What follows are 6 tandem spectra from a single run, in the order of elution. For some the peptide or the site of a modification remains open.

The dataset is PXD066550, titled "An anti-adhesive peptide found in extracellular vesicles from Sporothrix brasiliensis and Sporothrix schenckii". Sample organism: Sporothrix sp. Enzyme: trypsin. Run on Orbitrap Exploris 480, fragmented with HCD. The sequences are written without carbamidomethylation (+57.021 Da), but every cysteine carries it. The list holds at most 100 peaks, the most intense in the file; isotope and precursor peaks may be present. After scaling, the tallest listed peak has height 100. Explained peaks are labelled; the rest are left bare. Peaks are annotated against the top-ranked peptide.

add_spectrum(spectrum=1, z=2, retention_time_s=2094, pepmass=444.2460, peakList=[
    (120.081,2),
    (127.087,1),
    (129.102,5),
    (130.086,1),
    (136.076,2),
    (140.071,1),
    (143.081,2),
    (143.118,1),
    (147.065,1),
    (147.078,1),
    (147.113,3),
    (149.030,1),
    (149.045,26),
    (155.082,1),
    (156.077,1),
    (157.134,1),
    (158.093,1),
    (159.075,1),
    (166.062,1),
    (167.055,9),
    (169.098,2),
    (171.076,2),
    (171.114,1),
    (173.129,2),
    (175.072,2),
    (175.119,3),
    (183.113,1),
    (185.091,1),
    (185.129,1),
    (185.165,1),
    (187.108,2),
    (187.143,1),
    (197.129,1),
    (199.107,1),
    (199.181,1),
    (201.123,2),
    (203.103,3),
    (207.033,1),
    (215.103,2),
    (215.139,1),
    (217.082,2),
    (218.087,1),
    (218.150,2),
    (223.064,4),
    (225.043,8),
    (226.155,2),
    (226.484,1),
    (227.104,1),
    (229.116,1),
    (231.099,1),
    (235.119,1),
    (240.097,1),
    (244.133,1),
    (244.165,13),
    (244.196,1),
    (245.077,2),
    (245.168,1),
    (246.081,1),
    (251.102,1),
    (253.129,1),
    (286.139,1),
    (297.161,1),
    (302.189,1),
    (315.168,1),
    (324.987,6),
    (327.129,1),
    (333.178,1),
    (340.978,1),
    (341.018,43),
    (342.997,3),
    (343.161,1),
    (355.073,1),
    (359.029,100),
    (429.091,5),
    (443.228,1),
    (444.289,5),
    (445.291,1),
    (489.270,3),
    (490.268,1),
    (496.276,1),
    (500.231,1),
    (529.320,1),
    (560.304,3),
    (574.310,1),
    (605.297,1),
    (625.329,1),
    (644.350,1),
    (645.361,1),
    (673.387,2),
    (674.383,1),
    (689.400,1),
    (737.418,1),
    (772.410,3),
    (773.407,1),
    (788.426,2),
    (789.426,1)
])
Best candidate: no reliable match

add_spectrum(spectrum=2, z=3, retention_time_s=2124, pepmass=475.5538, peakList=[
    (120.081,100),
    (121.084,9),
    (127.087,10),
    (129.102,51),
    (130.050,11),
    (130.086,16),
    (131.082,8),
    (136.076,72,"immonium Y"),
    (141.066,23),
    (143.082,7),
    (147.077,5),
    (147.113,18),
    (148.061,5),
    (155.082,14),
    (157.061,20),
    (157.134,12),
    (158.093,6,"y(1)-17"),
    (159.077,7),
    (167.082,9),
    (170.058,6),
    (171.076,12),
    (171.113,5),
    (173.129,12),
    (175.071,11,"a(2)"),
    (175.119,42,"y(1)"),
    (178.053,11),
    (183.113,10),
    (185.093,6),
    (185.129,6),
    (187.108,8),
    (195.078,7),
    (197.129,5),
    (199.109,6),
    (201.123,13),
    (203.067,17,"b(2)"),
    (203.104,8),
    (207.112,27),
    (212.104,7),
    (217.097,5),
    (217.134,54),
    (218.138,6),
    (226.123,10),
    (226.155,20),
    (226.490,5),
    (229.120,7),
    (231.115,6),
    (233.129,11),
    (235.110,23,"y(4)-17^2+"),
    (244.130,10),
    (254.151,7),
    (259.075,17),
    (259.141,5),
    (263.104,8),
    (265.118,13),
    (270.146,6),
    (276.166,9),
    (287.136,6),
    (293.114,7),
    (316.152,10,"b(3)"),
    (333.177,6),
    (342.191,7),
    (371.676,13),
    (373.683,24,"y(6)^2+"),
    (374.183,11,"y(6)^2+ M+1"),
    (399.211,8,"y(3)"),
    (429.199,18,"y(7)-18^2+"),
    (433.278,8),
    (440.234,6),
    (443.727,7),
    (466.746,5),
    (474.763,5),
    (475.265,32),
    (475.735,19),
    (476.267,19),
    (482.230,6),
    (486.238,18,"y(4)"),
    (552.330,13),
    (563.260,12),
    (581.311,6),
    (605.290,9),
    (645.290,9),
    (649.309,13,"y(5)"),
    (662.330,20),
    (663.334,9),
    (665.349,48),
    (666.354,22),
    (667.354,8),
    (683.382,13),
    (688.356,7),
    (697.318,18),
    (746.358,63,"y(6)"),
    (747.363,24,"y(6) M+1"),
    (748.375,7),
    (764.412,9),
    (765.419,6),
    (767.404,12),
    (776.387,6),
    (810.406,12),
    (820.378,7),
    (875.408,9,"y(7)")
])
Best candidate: SDLAYEPYSHSR (high, 99%)

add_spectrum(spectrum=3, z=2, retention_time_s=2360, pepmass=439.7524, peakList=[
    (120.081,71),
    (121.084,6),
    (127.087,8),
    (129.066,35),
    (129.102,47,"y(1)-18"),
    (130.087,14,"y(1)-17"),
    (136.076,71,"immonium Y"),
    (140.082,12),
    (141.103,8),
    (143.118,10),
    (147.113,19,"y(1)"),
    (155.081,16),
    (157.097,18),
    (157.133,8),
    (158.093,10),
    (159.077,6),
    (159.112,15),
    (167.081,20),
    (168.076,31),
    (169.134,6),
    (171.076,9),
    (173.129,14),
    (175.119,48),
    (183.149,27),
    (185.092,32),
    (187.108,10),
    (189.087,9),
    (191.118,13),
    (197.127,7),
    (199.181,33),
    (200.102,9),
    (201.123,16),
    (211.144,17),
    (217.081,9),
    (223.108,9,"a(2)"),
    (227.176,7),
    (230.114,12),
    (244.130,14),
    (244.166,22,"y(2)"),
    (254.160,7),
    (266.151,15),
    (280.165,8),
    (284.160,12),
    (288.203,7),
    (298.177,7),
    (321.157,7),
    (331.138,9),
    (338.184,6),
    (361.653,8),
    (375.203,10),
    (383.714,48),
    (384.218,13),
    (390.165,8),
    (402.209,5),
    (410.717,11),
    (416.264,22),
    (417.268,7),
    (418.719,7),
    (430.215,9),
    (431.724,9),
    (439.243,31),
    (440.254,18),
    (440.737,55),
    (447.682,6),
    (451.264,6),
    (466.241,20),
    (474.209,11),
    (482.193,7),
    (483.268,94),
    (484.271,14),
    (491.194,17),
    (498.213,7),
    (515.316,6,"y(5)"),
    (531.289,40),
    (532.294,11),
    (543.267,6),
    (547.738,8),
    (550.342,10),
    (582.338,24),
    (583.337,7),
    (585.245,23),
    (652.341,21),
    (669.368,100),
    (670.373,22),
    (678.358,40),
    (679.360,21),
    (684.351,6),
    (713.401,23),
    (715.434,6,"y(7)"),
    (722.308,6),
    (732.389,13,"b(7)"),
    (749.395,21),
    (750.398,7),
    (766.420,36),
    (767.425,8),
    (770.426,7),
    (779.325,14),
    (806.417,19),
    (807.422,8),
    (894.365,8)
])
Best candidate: YSLAVTPK (fairly high, 85%); alternatively something unlisted (very low, 15%)

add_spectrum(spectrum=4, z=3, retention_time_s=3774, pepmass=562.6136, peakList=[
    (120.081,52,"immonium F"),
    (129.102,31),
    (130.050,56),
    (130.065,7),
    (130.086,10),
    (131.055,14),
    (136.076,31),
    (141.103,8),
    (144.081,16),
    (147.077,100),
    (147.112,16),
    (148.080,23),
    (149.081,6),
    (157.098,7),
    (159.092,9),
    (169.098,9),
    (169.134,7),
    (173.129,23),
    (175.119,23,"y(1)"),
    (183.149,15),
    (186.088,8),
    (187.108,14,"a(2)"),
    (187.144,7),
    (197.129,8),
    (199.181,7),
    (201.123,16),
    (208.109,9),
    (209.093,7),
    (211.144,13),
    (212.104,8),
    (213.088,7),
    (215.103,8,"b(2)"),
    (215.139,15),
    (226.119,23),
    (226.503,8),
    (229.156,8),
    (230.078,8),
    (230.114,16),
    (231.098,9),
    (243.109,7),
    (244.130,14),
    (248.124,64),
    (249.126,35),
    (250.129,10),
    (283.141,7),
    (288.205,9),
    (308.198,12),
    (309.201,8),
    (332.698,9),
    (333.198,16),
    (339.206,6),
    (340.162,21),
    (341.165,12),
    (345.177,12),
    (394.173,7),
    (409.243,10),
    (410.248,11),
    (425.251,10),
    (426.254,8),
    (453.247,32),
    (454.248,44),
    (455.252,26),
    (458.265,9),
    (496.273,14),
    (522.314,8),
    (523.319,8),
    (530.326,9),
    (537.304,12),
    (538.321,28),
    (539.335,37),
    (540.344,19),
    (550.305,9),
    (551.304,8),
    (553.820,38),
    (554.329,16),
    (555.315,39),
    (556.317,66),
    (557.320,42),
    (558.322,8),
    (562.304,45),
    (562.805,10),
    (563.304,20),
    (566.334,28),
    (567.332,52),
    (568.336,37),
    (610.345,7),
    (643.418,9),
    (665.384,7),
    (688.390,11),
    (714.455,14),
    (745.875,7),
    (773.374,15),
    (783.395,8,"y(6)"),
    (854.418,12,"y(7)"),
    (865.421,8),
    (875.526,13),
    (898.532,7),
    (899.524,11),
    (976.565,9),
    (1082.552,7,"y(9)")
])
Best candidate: VDFELDIAQQHTNR (very low, 30%); alternatively something unlisted (medium, 70%)

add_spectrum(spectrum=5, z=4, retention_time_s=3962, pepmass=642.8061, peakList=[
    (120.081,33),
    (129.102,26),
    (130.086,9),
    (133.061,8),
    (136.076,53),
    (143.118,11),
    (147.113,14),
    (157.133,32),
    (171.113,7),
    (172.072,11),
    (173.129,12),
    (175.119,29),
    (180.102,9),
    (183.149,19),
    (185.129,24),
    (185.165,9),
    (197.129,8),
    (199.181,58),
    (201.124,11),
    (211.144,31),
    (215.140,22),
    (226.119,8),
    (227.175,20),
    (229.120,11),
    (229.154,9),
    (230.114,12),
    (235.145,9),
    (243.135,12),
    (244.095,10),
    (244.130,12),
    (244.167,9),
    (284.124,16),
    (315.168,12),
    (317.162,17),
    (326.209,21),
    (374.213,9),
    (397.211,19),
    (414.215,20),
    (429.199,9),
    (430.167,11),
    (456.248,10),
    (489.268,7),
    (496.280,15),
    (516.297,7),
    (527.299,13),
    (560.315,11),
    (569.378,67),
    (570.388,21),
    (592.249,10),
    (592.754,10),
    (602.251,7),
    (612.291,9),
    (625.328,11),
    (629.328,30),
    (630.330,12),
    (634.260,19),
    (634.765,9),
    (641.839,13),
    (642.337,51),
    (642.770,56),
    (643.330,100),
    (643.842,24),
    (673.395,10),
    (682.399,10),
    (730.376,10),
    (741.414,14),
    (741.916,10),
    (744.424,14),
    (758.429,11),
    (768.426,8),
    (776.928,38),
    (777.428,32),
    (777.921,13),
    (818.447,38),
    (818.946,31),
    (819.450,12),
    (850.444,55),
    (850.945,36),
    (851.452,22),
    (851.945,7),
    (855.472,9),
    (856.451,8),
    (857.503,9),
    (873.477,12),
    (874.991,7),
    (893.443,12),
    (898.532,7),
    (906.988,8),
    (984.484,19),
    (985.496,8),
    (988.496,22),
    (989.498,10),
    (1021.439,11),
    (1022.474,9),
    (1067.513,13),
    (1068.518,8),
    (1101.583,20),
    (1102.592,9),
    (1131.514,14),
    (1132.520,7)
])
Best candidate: unassigned

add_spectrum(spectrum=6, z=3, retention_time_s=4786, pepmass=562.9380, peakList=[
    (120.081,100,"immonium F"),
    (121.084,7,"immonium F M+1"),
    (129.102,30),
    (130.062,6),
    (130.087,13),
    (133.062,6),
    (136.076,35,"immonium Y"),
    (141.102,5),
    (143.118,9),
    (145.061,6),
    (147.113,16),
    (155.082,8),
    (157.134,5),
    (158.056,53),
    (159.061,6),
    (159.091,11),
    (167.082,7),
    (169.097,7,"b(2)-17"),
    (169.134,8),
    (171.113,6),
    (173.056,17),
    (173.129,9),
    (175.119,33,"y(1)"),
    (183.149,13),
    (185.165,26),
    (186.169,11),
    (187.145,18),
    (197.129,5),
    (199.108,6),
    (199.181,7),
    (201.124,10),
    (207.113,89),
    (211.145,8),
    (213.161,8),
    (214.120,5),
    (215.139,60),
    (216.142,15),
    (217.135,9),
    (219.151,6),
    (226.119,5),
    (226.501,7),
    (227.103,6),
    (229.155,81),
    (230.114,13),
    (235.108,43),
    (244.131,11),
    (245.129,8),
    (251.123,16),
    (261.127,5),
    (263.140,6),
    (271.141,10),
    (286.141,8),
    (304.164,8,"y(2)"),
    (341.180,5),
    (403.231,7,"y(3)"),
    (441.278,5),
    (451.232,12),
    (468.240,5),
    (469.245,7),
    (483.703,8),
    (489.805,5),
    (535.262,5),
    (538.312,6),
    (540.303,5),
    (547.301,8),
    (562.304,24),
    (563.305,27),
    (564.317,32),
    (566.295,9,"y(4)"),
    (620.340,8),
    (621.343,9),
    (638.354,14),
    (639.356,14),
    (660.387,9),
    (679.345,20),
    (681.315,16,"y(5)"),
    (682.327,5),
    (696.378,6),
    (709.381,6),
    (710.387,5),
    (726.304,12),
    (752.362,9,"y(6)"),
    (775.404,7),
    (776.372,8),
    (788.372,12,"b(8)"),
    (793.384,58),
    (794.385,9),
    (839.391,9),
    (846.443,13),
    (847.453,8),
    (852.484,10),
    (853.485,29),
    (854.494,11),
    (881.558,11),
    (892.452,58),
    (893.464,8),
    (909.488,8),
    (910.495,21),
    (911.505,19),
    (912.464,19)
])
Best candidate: KGESALSDFADYVER (fairly high, 95%)